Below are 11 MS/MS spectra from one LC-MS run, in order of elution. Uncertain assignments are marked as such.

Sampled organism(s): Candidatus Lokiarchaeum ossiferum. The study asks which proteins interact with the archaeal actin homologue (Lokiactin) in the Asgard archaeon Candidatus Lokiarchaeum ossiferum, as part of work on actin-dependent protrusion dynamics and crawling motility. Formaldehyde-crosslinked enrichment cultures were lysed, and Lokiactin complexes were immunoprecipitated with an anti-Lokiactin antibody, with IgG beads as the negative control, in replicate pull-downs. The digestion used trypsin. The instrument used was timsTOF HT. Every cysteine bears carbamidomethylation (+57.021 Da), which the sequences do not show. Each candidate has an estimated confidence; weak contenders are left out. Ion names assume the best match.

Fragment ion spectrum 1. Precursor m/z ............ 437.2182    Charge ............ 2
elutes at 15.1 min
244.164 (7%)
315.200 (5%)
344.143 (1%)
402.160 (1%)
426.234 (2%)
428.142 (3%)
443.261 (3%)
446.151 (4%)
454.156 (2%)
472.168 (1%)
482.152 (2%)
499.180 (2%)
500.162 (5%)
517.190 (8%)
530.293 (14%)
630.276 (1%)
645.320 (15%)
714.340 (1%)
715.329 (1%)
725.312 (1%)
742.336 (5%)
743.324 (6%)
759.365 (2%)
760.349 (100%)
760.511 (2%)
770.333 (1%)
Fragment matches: none
Match: not identified

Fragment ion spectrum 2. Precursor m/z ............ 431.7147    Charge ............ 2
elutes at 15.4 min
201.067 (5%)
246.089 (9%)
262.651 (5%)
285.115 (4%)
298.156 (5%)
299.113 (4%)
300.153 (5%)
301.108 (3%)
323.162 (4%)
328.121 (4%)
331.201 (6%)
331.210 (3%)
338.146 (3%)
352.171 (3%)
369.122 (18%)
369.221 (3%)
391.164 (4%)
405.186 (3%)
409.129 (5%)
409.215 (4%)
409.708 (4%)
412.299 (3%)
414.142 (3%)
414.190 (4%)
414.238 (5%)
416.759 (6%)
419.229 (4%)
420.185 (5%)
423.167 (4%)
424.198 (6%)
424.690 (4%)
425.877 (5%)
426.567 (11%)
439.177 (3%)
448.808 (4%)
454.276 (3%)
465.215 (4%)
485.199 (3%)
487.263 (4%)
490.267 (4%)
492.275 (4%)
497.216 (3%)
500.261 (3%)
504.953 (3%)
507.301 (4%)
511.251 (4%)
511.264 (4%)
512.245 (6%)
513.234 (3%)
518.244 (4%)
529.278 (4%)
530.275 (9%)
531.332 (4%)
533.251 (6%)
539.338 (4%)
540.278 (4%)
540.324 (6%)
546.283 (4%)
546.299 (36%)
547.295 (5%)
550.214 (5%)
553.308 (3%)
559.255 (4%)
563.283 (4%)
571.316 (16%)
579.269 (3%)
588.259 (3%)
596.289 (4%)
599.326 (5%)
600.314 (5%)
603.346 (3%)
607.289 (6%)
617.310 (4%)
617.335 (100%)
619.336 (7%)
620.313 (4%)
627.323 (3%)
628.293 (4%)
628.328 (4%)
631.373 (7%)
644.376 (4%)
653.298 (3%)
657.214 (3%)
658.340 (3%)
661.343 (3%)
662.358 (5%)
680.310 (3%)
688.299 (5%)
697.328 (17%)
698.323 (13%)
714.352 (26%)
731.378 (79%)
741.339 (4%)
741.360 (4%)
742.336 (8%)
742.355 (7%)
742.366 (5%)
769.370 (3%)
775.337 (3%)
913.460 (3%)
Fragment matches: 246.089 (b2), 299.113 (b3-18), 331.210 (y3), 414.142 (b4-17), 529.278 (y5-17), 546.299 (y5), 599.326 (y6-18), 600.314 (y6-17), 617.335 (y6), 688.299 (b7), 714.352 (y7-17), 731.378 (y7)
Match: MNANTVGR [likely, 75%]

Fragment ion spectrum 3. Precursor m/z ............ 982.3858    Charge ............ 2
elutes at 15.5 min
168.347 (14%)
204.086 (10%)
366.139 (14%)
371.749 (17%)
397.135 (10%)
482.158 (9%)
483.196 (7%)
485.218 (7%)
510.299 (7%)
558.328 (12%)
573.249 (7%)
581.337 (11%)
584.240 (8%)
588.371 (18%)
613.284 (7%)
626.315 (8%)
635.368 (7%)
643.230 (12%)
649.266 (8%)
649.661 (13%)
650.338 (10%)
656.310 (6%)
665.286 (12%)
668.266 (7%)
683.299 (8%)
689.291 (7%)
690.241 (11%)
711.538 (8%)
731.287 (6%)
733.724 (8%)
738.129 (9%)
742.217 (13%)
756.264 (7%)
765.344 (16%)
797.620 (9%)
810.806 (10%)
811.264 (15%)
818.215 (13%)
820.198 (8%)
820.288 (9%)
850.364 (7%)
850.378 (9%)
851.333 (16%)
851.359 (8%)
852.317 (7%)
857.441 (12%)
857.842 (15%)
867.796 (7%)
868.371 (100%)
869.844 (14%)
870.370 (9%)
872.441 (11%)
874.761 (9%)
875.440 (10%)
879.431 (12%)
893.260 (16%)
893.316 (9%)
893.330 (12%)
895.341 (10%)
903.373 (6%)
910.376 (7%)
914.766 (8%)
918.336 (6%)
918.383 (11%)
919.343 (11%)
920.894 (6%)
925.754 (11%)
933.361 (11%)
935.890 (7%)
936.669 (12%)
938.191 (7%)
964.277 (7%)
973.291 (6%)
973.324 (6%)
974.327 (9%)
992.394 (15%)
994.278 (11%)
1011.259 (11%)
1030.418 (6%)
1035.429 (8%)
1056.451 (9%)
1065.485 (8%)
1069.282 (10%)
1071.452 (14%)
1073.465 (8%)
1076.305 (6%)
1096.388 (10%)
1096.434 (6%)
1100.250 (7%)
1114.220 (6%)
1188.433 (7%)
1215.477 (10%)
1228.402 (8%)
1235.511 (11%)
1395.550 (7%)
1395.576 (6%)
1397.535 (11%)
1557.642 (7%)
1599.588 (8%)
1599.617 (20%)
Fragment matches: none
Match: unassigned

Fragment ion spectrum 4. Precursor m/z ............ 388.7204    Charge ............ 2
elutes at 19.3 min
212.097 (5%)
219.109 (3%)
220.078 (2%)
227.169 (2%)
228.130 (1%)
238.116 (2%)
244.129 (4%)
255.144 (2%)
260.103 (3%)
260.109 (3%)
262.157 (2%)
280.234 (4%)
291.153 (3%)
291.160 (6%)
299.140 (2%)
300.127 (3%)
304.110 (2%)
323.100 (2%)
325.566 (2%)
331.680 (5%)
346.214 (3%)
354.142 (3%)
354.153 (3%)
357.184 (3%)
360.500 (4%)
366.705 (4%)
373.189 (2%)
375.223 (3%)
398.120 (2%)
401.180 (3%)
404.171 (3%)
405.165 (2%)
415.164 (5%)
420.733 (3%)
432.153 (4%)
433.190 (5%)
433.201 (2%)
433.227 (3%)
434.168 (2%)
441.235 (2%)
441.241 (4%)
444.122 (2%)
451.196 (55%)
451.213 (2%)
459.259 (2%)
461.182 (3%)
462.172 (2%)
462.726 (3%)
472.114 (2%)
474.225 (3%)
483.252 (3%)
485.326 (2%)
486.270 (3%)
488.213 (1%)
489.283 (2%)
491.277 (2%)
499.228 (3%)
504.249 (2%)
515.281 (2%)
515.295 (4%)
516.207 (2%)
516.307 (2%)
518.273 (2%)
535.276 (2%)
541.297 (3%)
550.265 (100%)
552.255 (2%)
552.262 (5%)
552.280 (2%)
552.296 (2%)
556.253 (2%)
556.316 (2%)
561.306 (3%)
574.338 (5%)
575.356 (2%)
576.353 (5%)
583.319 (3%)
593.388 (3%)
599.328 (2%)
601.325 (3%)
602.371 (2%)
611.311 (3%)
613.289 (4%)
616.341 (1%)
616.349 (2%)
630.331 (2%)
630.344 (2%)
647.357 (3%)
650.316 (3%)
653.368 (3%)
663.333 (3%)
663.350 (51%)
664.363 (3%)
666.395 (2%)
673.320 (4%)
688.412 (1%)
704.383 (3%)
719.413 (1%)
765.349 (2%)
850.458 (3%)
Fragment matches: 373.189 (int. IVC), 433.190 (y4-18), 434.168 (y4-17), 451.196 (y4), 486.270 (b4), 550.265 (y5), 630.331 (b6), 663.350 (y6)
Match: IIVCSGK [likely, 75%]

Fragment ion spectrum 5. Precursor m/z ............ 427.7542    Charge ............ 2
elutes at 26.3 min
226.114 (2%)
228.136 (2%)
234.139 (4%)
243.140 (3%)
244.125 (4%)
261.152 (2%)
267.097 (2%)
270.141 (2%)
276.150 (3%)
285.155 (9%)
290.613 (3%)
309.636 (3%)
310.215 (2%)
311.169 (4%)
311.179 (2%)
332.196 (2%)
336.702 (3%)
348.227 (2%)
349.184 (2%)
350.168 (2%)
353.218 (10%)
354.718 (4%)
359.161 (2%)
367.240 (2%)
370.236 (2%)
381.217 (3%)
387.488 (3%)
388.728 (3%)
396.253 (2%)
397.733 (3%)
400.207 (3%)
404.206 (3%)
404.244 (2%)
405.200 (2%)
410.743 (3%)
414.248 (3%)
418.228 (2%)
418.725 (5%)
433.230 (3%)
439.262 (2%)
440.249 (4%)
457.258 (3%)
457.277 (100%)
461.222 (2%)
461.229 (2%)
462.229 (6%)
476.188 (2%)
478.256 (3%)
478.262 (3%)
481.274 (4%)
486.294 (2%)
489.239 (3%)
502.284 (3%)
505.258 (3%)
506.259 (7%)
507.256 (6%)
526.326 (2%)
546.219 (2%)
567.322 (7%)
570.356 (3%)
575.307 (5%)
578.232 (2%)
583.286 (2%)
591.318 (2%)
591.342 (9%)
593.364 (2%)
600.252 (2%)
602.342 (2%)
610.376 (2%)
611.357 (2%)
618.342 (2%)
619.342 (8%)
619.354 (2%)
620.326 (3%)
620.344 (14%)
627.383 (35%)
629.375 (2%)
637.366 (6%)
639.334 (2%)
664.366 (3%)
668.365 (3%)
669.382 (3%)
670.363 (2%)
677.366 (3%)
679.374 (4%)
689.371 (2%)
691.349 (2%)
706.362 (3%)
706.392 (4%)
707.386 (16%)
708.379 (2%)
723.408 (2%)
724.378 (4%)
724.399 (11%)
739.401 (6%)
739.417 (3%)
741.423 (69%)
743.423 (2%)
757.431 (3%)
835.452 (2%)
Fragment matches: 228.136 (b2), 244.125 (y2-17), 261.152 (y2), 285.155 (b3), 311.169 (int. PVN), 381.217 (b4-17), 439.262 (y4-18), 440.249 (y4-17), 457.277 (y4), 478.262 (b5-17), 570.356 (y5), 627.383 (y6), 724.399 (y7-17), 741.423 (y7)
Match: INGIPVNK [likely, 75%]

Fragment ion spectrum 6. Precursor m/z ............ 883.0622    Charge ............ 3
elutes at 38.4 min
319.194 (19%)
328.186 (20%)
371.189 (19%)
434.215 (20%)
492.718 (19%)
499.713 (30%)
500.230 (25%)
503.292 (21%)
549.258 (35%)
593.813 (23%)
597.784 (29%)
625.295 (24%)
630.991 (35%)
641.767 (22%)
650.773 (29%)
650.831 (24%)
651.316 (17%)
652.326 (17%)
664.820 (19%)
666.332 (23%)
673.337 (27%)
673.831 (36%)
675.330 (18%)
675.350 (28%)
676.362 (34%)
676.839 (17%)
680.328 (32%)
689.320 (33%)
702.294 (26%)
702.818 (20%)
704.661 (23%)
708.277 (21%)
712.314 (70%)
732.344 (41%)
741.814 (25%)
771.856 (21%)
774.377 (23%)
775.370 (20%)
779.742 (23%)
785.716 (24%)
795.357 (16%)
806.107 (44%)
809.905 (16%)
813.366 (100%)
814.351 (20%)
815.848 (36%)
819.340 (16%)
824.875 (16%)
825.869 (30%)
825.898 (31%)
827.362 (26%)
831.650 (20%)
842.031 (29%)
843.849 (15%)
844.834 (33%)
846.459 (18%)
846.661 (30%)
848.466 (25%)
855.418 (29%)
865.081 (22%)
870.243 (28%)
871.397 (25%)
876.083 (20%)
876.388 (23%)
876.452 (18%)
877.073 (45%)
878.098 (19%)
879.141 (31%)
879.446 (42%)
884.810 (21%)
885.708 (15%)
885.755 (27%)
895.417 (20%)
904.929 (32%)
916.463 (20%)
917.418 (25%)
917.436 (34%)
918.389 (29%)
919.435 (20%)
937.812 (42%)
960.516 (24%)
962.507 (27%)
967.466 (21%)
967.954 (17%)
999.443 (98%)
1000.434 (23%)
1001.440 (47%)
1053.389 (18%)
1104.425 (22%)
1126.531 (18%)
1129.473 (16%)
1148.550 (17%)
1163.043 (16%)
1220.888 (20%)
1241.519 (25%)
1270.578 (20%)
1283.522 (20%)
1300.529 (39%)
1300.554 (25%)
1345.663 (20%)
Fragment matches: none
Match: unassigned

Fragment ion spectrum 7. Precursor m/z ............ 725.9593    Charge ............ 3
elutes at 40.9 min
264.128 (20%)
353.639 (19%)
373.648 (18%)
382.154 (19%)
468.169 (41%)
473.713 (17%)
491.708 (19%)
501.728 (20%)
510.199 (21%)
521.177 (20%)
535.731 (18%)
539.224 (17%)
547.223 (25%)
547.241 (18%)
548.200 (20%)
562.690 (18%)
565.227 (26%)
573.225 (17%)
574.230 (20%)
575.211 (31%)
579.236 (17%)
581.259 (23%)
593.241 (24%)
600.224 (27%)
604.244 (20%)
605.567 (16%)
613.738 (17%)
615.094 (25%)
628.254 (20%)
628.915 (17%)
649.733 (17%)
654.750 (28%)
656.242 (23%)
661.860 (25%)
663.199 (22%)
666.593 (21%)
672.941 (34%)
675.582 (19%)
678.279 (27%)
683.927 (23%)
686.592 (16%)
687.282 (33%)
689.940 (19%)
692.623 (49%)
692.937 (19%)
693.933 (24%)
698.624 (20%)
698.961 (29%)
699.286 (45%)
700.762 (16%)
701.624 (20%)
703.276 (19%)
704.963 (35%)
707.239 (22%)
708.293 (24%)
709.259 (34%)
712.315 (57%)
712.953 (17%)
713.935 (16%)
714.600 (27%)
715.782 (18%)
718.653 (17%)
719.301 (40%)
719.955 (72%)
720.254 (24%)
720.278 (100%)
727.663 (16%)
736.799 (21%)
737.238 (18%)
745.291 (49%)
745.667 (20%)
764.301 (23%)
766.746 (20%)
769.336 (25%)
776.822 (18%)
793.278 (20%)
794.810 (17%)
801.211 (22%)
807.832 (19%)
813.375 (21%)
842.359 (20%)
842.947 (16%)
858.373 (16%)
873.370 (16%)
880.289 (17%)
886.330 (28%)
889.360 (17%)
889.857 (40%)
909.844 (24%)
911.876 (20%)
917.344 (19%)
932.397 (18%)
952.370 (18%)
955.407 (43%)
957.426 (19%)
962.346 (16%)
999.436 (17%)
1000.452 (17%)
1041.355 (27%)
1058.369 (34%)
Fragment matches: none
Match: unknown

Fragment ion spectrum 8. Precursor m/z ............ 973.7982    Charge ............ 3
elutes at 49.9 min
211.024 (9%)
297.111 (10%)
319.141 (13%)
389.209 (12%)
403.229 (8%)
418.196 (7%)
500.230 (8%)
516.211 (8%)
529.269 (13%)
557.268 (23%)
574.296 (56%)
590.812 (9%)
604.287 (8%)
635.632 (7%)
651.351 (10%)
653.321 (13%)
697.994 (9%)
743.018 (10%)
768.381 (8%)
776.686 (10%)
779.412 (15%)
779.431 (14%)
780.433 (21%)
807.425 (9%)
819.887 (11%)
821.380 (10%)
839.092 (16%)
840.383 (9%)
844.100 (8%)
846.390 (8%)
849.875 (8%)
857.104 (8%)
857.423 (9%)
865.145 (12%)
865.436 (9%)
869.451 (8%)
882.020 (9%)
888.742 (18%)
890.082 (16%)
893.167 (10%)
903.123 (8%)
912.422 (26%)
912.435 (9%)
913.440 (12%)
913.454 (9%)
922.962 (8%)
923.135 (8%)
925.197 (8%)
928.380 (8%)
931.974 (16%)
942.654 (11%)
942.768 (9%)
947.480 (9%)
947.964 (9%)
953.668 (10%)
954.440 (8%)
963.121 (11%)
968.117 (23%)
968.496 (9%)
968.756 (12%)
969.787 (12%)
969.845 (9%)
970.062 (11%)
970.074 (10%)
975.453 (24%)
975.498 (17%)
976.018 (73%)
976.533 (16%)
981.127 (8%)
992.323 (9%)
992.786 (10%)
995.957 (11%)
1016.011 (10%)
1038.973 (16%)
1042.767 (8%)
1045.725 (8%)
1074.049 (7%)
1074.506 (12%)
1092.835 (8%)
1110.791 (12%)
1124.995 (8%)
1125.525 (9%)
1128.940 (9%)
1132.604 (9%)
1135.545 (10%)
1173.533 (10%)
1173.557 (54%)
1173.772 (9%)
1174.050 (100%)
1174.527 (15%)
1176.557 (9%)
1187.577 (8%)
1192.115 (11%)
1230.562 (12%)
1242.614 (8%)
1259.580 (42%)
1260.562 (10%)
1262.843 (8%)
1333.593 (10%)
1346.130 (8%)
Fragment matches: 403.229 (b4), 557.268 (b6-17), 574.296 (b6), 888.742 (y24(3+)), 912.422 (y25(3+)), 913.440 (b10-17), 968.117 (precursor-17(3+)), 1038.973 (y18(2+)), 1074.506 (y19(2+)), 1124.995 (y20(2+)), 1173.533 (y21(2+)), 1173.557 (y10), 1230.562 (y22(2+))
Match: AIAFGNPTASPVCTDIMAVCQRDPEAK [possible, 60%]

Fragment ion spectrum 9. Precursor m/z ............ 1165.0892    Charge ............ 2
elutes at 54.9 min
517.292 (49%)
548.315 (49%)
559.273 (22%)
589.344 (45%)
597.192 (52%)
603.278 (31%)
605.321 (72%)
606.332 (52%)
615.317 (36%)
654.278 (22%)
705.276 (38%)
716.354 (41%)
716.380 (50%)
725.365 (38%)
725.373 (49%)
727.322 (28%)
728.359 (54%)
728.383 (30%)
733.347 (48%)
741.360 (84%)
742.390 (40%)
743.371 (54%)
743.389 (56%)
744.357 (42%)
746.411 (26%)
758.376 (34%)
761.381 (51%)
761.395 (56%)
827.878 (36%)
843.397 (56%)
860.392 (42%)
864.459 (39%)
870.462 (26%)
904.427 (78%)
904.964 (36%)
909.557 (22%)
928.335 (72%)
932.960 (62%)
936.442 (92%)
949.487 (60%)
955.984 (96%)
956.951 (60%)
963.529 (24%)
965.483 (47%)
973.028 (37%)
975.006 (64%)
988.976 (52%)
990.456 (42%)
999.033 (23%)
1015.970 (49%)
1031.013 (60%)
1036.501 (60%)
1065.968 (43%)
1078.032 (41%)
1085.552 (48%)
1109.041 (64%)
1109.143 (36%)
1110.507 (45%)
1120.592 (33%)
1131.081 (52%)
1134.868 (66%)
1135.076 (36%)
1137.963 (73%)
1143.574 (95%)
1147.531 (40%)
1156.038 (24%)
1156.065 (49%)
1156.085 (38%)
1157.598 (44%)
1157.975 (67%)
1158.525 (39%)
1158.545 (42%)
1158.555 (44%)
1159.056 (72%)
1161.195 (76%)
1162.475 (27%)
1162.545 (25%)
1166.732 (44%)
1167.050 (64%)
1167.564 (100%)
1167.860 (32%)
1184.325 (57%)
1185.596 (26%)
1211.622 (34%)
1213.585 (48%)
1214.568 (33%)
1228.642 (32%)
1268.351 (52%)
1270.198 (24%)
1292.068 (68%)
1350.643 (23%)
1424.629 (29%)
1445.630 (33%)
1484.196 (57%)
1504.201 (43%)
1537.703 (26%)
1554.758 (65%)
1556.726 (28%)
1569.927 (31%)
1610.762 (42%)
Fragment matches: none
Match: no confident match

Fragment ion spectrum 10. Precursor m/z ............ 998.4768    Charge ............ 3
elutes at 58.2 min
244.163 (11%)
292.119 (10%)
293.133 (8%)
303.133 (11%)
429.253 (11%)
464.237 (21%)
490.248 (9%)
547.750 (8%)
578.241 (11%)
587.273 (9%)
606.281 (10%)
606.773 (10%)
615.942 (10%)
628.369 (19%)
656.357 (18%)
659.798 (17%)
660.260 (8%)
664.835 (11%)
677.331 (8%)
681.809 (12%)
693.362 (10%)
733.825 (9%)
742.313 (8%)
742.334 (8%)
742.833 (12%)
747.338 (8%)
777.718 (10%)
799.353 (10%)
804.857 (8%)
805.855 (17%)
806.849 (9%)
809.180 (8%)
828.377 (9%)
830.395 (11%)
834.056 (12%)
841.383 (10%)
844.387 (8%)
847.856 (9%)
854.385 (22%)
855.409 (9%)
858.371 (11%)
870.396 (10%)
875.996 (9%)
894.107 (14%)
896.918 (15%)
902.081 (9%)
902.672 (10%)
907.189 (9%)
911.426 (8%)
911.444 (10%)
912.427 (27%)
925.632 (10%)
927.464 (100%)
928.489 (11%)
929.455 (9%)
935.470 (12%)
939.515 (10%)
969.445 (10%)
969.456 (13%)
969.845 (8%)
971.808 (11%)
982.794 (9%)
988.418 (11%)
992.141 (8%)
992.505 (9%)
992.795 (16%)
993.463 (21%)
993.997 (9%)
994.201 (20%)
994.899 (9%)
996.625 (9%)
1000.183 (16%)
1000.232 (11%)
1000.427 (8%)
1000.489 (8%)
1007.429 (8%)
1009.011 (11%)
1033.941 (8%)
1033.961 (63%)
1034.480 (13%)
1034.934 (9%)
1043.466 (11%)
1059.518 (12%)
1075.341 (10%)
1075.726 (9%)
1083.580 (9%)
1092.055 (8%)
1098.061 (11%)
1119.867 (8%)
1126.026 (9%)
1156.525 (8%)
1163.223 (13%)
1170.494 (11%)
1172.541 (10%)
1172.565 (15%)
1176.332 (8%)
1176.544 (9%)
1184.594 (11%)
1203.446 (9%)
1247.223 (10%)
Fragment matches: none
Match: not identified

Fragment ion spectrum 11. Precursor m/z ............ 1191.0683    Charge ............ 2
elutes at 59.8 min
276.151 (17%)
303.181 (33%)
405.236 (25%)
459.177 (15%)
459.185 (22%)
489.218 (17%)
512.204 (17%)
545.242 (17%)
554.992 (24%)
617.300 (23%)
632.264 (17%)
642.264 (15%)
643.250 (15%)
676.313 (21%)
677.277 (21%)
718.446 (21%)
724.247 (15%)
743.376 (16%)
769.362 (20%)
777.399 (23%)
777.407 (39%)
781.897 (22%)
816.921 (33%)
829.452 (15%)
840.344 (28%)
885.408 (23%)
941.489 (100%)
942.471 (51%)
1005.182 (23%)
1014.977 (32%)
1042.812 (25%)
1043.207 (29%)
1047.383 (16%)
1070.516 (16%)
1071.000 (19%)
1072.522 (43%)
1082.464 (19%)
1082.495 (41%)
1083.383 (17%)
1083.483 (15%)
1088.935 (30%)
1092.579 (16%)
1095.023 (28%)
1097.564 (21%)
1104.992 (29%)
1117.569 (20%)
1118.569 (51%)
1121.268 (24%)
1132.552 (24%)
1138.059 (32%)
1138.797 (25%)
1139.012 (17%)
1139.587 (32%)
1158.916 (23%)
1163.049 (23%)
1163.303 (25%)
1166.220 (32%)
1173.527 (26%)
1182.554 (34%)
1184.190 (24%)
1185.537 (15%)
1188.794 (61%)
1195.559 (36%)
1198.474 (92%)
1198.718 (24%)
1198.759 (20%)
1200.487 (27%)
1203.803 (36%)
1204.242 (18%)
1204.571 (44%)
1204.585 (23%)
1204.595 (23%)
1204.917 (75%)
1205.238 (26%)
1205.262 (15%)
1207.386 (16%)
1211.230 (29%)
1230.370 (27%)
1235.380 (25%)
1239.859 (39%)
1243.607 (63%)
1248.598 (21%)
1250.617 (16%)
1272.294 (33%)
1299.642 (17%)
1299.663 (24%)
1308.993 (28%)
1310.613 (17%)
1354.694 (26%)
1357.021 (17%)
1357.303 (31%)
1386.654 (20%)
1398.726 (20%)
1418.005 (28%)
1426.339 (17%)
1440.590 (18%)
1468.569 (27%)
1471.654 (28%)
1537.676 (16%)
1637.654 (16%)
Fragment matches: none
Match: not identified